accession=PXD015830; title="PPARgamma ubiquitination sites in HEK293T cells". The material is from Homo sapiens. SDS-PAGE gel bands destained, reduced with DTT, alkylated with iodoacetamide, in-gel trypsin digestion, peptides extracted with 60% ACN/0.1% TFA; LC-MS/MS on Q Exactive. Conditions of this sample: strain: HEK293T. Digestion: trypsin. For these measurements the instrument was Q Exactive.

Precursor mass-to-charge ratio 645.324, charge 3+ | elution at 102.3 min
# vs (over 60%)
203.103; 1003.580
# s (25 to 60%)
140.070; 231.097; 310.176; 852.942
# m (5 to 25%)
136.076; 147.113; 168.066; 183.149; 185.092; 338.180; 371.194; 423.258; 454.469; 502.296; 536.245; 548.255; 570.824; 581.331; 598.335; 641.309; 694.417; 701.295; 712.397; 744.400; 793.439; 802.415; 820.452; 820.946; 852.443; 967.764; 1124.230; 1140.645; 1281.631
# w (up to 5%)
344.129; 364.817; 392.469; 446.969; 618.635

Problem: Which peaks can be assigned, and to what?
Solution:
203.103  a(2)
1003.580  y(8)
231.097  b(2)
310.176  y(2)
852.942  y(14)(2+) iso1
147.113  y(1)
852.443  y(14)(2+)
136.076  imm Y
744.400  y(12)(2+)
581.331  internal-PLLQE
338.180  internal-SLH
1140.645  y(9)
712.397  y(12)-CH4SO(2+)
502.296  y(8)(2+)
570.824  y(9)(2+)
371.194  internal-LQE
694.417  internal-PLLQEI
793.439  y(6)
423.258  y(3)

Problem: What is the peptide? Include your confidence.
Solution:
1. TETDM(+15.99)SLHPLLQEIYK (0.99)